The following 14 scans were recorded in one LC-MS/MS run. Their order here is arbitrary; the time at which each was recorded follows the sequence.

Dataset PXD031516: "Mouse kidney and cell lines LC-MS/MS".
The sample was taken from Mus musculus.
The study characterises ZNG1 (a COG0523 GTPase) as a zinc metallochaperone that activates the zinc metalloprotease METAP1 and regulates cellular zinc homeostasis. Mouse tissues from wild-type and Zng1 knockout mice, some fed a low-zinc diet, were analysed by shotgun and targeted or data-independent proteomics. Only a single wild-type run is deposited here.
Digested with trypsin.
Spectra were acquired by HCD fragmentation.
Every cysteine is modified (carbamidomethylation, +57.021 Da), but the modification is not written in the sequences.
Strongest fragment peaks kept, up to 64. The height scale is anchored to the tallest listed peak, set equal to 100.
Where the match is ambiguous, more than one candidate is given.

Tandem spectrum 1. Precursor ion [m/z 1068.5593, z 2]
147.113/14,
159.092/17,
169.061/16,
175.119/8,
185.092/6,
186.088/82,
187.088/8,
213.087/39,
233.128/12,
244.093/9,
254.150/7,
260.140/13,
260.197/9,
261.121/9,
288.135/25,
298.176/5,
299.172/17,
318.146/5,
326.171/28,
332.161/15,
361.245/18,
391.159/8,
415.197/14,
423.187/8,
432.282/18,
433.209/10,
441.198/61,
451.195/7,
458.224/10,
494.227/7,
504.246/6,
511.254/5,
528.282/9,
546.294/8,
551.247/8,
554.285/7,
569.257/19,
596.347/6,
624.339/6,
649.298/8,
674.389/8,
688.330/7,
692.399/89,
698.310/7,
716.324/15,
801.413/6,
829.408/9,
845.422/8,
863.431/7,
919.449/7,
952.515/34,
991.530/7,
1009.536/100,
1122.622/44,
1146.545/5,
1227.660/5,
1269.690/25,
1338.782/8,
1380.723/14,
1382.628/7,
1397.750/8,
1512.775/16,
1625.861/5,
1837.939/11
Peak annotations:
ion	m/z
y1 +K	147.113
y2 +L	260.197
y3 +T	361.245
y4 +A	432.282
y6 +PY	692.399
y8 +PY	952.515
y9 +G	1009.536
y10 +L	1122.622
y11 +F	1269.690
y12 +Q	1397.750
y13 +D	1512.775
y14 +L	1625.861
y16 +PD	1837.939
b2 +AN	186.088
b3 +L	299.172
b5 +PD	511.254
b6 +L	624.339
y6-H2O	674.389
y9-H2O	991.530
y12-NH3	1380.723
b2-NH3	169.061
b5-NH3	494.227
internal PD-CO	185.092
internal PD	213.087
internal PY-CO	233.128
internal DQ	244.093
internal PY	261.121
internal GPY	318.146
internal LPD	326.171
internal PYA	332.161
internal DQF	391.159
internal GPYP	415.197
internal PYAT	433.209
internal PDLD	441.198
internal LDQF	504.246
internal PYATL	546.294
internal PDLDQ	569.257
internal PDLDQF	716.324
First choice: ANLPDLDQFLGPYPYATLK
Probability: 0.99
Other candidates: none in contention
Retention time: 126.9 min

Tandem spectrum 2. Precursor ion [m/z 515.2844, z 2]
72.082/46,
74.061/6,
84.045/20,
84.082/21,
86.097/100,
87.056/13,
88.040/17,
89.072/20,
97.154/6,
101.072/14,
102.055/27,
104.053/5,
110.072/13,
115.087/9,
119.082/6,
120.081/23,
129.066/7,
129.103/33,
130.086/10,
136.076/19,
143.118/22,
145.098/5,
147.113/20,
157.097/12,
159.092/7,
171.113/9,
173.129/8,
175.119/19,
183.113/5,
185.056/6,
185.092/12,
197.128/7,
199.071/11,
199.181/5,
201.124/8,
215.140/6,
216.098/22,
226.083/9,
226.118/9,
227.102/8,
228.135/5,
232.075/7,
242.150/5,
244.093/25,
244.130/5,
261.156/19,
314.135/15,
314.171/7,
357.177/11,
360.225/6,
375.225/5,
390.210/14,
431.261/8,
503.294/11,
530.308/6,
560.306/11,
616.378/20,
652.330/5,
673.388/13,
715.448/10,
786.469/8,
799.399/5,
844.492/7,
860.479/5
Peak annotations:
ion	m/z
y1 +K	147.113
y2 +N	261.156
y3 +V	360.225
y4 +A	431.261
y5 +E	560.306
y6 +L	673.388
y7 +L	786.469
b2 +NE	244.093
b3 +L	357.177
y1-H2O	129.103
y1-NH3	130.086
y2-NH3	244.130
b2-H2O	226.083
b6-H2O	652.330
a1	87.056
a2	216.098
internal LEA	314.171
immonium V	72.082
immonium E-H2O	84.045
immonium K-NH3	84.082
immonium L/I	86.097
immonium E	102.055
First choice: NELLEAVNK
Probability: 0.99
Other candidates: none in contention
Retention time: 56.7 min

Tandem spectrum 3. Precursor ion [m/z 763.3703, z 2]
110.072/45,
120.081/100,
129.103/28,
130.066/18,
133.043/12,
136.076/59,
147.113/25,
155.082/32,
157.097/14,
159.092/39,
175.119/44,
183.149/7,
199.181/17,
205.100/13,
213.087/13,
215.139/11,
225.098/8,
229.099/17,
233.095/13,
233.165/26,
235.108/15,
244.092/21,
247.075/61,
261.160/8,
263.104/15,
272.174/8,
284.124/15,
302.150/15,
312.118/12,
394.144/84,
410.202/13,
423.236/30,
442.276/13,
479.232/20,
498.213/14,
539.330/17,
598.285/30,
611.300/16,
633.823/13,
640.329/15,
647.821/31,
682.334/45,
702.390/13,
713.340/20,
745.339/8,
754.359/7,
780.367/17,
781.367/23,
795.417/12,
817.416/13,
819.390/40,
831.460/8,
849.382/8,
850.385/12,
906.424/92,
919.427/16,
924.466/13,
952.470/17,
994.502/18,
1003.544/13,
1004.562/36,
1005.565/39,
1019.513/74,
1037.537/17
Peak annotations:
ion	m/z
y1 +R	175.119
y3 +YC	498.213
y4 +L	611.300
y5 +A	682.334
y6 +H	819.390
y6++	410.202
y7 +S	906.424
y8 +L	1019.513
y10++ +FI	640.329
b2 +MD	247.075
b3 +F	394.144
precursor-H2O++	754.359
internal SH	225.098
internal FI-CO	233.165
internal DF-CO	235.108
internal FI	261.160
internal DF	263.104
immonium H	110.072
immonium F	120.081
immonium C(cam)	133.043
immonium Y	136.076
First choice: MDFILSHALYCR
Probability: 0.99
Other candidates: none in contention
Retention time: 97.5 min

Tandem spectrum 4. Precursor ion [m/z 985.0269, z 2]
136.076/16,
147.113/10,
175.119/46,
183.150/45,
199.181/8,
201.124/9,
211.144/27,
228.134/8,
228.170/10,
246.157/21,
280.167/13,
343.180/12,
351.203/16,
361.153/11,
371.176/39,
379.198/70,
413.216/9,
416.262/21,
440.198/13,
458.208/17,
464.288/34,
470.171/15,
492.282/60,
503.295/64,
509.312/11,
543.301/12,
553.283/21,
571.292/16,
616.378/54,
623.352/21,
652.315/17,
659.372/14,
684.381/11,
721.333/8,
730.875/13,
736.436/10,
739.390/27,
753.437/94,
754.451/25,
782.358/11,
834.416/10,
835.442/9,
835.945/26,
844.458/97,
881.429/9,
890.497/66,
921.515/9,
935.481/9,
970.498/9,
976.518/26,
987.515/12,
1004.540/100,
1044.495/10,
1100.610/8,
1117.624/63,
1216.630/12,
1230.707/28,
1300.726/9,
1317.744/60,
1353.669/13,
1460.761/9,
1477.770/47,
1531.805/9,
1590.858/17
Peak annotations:
ion	m/z
y1 +R	175.119
y2 +A	246.157
y4 +GL	416.262
y5 +S	503.295
y6 +L	616.378
y7 +H	753.437
y8 +H	890.497
y9 +N	1004.540
y10 +I	1117.624
y11 +L	1230.707
y12 +S	1317.744
y12++	659.372
y13 +C	1477.770
y13++	739.390
y14 +L	1590.858
y15++ +P	844.458
b4	379.198
b5 +L	492.282
b6 +C	652.315
b12	1353.669
y9-NH3	987.515
y12-NH3	1300.726
y13-NH3++	730.875
y15-NH3++	835.945
b7-H2O	721.333
b8-H2O	834.416
a4	351.203
a5	464.288
precursor-NH3++	976.518
internal IP-CO	183.150
internal SL	201.124
internal IP	211.144
internal IN	228.134
internal LCS	361.153
internal PLC	371.176
internal PLCS	458.208
internal PLCSL	571.292
internal PLCSLI	684.381
First choice: [Gln->pyro-Glu]-QGIPLCSLINHHLSGLAR
Probability: 0.99
Other candidates: none in contention
Retention time: 111.3 min

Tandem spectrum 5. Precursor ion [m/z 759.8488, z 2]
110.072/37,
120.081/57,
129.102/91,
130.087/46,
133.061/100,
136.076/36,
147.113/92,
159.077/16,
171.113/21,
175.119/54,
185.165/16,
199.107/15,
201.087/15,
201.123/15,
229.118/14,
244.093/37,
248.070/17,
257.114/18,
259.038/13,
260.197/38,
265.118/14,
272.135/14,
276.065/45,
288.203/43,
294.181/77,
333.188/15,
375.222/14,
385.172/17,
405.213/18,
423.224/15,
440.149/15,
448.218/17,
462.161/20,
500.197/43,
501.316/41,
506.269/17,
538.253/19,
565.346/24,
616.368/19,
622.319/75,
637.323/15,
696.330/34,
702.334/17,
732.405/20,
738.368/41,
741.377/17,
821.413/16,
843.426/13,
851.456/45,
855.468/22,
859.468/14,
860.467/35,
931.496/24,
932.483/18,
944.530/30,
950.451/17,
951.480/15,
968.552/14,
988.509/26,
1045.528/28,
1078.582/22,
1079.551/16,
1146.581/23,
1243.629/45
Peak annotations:
ion	m/z
y1 +K	147.113
y2 +F	294.181
y3 +E	423.224
y4 +D	538.253
y5 +V	637.323
y6 +T	738.368
y7 +L	851.456
y8 +H	988.509
y9 +G	1045.528
y10 +T	1146.581
y11 +P	1243.629
y11++	622.319
y12++ +C	702.334
b2 +DC	276.065
y1-H2O	129.102
y1-NH3	130.087
y3-H2O	405.213
a2	248.070
internal PTGHL	506.269
immonium H	110.072
immonium F	120.081
First choice: DCPTGHLTVDEFK
Probability: 0.99
Other candidates: none in contention
Retention time: 66.1 min

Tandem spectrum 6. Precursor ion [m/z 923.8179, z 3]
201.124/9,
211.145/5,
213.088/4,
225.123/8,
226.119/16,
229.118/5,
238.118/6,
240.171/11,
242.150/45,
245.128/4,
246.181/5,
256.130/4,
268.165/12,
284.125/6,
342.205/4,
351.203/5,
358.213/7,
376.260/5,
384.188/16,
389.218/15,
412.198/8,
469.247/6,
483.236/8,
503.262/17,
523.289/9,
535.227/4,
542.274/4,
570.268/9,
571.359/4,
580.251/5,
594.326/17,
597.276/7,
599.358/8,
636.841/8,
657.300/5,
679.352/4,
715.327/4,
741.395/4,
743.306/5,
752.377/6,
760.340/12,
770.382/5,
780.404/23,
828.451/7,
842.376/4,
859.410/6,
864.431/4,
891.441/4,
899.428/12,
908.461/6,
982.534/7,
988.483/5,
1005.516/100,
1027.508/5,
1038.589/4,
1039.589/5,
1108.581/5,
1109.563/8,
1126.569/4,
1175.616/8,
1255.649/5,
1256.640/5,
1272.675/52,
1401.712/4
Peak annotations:
ion	m/z
y2 +VK	246.181
y4 +NY	523.289
y5 +A	594.326
y6 +W	780.404
y7 +Q	908.461
y8 +P	1005.516
y8++	503.262
y10 +GI	1175.616
y11 +P	1272.675
y11++	636.841
y12 +E	1401.712
b2 +LQ	242.150
b3 +F	389.218
b5 +PL	599.358
b9	982.534
b11 +WS	1255.649
y7-NH3	891.441
y8-NH3	988.483
b2-NH3	225.123
b4-NH3	469.247
a5	571.359
internal SL	201.124
internal PL	211.145
internal PQ	226.119
internal PSA-H2O	238.118
internal FP	245.128
internal PSA	256.130
internal PGI	268.165
internal EPG	284.125
internal FPL	358.213
internal PSAQ	384.188
internal PQW	412.198
internal PQWA	483.236
internal WANY	535.227
internal PSAQW	570.268
internal PQWAN	597.276
internal PSAQWS	657.300
internal PGIPQW	679.352
internal PQWANY	760.340
First choice: LQFPLPSAQWSLEPGIPQWANYVK
Probability: 0.99
Other candidates: none in contention
Retention time: 130.6 min

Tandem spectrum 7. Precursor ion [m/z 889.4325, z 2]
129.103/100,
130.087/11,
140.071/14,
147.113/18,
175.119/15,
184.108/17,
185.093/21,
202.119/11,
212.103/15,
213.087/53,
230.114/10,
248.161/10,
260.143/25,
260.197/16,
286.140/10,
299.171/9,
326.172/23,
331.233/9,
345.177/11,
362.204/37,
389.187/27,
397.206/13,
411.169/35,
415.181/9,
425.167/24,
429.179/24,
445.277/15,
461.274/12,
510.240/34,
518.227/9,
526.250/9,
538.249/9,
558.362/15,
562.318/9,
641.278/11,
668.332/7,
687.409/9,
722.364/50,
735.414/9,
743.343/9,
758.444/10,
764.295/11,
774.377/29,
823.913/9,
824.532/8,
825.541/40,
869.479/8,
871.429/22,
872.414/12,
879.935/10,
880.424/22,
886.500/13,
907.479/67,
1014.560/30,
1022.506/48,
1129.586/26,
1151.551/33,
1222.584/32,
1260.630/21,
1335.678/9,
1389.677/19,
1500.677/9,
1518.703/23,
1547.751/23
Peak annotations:
ion	m/z
y1 +K	147.113
y2 +L	260.197
y3 +A	331.233
y4 +N	445.277
y5 +L	558.362
y6 +E	687.409
y7 +A	758.444
y8 +Q	886.500
y10 +GA	1014.560
y11 +D	1129.586
y12 +M	1260.630
y13 +E	1389.677
y14 +E	1518.703
y15++ +K	823.913
b2 +MK	260.143
b3 +E	389.187
b4 +E	518.227
b6 +MD	764.295
y1-H2O	129.103
y1-NH3	130.087
y8-NH3	869.479
precursor-H2O++	880.424
internal LNA	299.171
First choice: MKEEMDGAQAELNALK
Probability: 0.99
Other candidates: none in contention
Retention time: 69.3 min

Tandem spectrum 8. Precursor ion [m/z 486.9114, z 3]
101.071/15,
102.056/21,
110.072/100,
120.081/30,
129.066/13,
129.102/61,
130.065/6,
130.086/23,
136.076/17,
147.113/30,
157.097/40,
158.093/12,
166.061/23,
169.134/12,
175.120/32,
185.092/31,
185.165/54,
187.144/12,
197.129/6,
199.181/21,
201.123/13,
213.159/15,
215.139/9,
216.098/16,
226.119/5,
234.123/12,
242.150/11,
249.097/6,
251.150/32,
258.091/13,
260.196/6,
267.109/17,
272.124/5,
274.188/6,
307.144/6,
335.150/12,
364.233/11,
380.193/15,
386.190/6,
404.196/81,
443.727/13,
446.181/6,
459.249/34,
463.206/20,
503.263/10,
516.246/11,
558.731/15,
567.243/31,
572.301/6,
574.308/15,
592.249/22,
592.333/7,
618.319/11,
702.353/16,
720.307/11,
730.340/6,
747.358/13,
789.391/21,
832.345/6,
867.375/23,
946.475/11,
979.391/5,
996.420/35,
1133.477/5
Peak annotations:
ion	m/z
y1 +R	175.120
y2 +C	335.150
y3 +Q	463.206
y4 +E	592.249
y5 +Q	720.307
y6 +F	867.375
y7 +E	996.420
y8 +H	1133.477
y8++	567.243
b2 +VI	213.159
y1-NH3	158.093
y3-NH3	446.181
y7-NH3	979.391
y8-NH3++	558.731
a2	185.165
internal IIH	364.233
internal IHE	380.193
immonium Q	101.071
immonium E	102.056
immonium H	110.072
immonium F	120.081
First choice: VIIHEFQEQCR
Probability: 0.99
Other candidates: none in contention
Retention time: 46.1 min

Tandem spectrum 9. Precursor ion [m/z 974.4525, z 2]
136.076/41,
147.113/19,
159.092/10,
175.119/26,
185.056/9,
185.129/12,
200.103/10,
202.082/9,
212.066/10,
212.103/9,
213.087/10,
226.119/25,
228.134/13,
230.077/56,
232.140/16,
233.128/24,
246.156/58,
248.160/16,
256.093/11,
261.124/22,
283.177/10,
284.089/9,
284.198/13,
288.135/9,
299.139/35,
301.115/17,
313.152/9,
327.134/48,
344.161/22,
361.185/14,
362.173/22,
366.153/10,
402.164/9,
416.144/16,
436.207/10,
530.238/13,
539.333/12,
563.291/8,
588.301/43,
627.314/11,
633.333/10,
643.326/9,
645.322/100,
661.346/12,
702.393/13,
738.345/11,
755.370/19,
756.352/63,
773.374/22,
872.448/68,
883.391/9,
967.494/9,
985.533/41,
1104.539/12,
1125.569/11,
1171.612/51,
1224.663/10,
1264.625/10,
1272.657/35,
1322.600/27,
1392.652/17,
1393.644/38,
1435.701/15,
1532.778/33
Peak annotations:
ion	m/z
y1 +K	147.113
y2 +T	248.160
y6	588.301
y7 +G	645.322
y8 +Q	773.374
y9 +V	872.448
y10 +L	985.533
y11 +W	1171.612
y12 +T	1272.657
y14 +PY	1532.778
b2 +DN	230.077
b3 +A	301.115
b4 +D	416.144
y7-H2O	627.314
y8-H2O	755.370
y8-NH3	756.352
b2-H2O	212.066
b3-NH3	284.089
a2	202.082
internal GPG	212.103
internal DP	213.087
internal VQ	228.134
internal PY-CO	233.128
internal PY	261.124
internal TW	288.135
internal PYT-H2O	344.161
internal PYT	362.173
immonium Y	136.076
immonium W	159.092
First choice: DNADPYTWLVQGPGGETK
Probability: 0.90
Other candidates: none in contention
Retention time: 116.9 min

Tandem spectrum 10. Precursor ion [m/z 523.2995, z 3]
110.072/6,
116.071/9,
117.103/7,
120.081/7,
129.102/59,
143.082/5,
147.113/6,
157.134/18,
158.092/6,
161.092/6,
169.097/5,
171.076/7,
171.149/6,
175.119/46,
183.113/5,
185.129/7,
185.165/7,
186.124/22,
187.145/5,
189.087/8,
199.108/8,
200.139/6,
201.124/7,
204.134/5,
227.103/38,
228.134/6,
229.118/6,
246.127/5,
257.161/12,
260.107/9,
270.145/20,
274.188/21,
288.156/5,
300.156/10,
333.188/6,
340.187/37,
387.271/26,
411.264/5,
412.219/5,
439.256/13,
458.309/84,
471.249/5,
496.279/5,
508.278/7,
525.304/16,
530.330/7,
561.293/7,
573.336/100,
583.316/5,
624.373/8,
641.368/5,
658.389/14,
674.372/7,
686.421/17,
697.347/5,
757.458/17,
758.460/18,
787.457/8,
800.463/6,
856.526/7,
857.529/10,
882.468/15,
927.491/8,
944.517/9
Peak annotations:
ion	m/z
y1 +R	175.119
y2 +V	274.188
y3 +L	387.271
y4 +A	458.309
y5 +D	573.336
y6 +L	686.421
y7 +N	800.463
y9 +GS	944.517
b2 +GK	186.124
b4 +PE	412.219
b5 +I	525.304
b6 +V	624.373
b9 +GSN	882.468
y1-NH3	158.092
y2-NH3	257.161
y9-NH3	927.491
b2-NH3	169.097
b5-NH3	508.278
internal AL-CO	157.134
internal AL	185.129
internal PE-CO	199.108
internal NL-CO	200.139
internal LD-CO	201.124
internal PE	227.103
internal NL	228.134
internal LD	229.118
internal LDA	300.156
internal PEI	340.187
internal PEIV	439.256
internal PEIVG	496.279
First choice: GKPEIVGSNLDALVR
Probability: 0.99
Other candidates: none in contention
Retention time: 77.4 min

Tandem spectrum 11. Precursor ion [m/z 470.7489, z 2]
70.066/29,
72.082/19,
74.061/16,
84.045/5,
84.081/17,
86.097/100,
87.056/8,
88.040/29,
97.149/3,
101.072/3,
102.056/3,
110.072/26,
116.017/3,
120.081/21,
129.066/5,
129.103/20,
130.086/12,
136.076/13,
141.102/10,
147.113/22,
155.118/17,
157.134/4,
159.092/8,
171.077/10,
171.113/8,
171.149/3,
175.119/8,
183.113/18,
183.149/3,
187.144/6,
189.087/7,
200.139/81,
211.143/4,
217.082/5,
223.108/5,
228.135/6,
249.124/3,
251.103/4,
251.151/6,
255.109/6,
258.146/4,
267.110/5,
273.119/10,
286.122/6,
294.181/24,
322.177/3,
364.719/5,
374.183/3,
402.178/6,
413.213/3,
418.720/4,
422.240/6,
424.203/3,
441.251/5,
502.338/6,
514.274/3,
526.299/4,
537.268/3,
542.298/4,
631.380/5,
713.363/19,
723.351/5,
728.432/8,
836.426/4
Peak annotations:
ion	m/z
y1 +K	147.113
y2 +F	294.181
y3 +F	441.251
y4 +T	542.298
y6 +GN	713.363
b2 +NI	228.135
y1-H2O	129.103
y1-NH3	130.086
a1	87.056
a2	200.139
internal IG	171.113
internal TF	249.124
internal GNT-H2O	255.109
internal GNT	273.119
immonium T	74.061
immonium K-NH3	84.081
immonium L/I	86.097
immonium F	120.081
First choice: NIGNTFFK
Probability: 0.99
Other candidates: none in contention
Retention time: 63.9 min

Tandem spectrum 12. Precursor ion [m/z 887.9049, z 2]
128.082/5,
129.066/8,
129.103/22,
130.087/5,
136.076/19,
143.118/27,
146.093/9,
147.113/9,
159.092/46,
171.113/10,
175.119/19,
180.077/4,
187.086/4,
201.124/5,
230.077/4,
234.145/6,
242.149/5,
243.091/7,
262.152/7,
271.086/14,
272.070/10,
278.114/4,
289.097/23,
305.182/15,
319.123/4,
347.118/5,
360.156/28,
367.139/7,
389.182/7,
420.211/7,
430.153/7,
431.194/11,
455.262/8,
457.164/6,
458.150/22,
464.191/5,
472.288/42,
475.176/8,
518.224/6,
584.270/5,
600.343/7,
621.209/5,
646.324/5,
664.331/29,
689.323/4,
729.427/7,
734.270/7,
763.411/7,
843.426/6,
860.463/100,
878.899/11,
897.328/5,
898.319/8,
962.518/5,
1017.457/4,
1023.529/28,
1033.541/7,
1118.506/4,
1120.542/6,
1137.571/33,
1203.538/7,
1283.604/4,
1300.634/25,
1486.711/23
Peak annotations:
ion	m/z
y1 +R	175.119
y2 +S	262.152
y4 +PL	472.288
y5 +Q	600.343
y6 +Y	763.411
y7 +P	860.463
y8 +Y	1023.529
y9 +N	1137.571
y10 +Y	1300.634
y11 +W	1486.711
b2 +QC	289.097
b3 +W	475.176
y4-NH3	455.262
y9-NH3	1120.542
y10-NH3	1283.604
b2-H2O	271.086
b2-NH3	272.070
b3-H2O	457.164
b3-NH3	458.150
b4-NH3	621.209
b5-H2O	734.270
b6-H2O	897.328
b6-NH3	898.319
precursor-H2O++	878.899
internal LS	201.124
internal YN	278.114
internal CW-CO	319.123
internal CW	347.118
internal PYQ	389.182
internal WYN	464.191
immonium Y	136.076
immonium W	159.092
First choice: QCWYNYPYQPLSR
Probability: 0.99
Other candidates: none in contention
Retention time: 92.6 min

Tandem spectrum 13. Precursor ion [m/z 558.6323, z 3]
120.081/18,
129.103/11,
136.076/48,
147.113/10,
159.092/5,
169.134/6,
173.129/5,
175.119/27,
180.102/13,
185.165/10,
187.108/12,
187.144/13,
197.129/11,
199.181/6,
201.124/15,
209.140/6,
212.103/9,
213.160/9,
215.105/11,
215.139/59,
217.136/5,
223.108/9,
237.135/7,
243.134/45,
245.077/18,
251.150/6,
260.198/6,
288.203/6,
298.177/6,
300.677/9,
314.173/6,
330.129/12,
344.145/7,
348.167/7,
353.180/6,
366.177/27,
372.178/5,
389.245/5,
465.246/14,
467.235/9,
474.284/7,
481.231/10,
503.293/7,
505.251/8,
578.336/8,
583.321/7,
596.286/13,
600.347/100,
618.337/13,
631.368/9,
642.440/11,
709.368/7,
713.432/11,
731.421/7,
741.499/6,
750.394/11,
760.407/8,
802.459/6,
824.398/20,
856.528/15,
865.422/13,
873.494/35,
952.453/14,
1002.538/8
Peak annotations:
ion	m/z
y1 +R	175.119
y2 +L	288.203
y4 +NT	503.293
y5 +P	600.347
y5++	300.677
y6 +L	713.432
b3 +DLH	366.177
b4 +V	465.246
b5 +L	578.336
b6 +M	709.368
b7 +D	824.398
b8++ +H	481.231
b13++	750.394
y5-NH3	583.321
b3-H2O	348.167
a2	201.124
First choice: DLHVLMDHLPNTLR
Probability: 0.99
Other candidates: none in contention
Retention time: 94.6 min

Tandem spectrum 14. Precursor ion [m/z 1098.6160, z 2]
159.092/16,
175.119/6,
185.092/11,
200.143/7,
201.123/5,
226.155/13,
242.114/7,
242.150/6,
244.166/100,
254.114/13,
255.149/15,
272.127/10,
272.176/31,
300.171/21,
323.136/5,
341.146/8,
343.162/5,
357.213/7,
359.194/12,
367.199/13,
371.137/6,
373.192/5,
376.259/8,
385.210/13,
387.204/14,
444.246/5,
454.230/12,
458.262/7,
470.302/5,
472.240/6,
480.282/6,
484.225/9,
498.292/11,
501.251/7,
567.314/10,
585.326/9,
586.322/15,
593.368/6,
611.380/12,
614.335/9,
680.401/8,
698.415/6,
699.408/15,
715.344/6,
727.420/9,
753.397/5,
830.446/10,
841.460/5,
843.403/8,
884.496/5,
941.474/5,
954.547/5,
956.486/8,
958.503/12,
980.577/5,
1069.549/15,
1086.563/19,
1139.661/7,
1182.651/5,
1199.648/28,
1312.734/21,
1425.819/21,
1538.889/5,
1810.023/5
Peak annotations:
ion	m/z
y2 +PK	244.166
y3 +D	359.194
y4 +V	458.262
y5 +Q	586.322
y6 +L	699.408
y7 +M	830.446
y8 +Q	958.503
y9 +Q	1086.563
y10 +L	1199.648
y11 +L	1312.734
y12 +L	1425.819
y13 +I	1538.889
y16 +PSS	1810.023
b2 +WL	300.171
b3 +S	387.204
b8	884.496
y2-H2O	226.155
y8-NH3	941.474
b7-H2O	753.397
a2	272.176
internal SP	185.092
internal LS	201.123
internal LQ	242.150
internal SPS-H2O	254.114
internal SPS	272.127
internal QVD	343.162
internal QML	373.192
internal LSPS	385.210
internal PSSIL	498.292
internal LQQM	501.251
internal PSSILL	611.380
immonium W	159.092
First choice: WLSPSSILLLQQMLQVDPK
Probability: 0.90
Other candidates: none in contention
Retention time: 133.1 min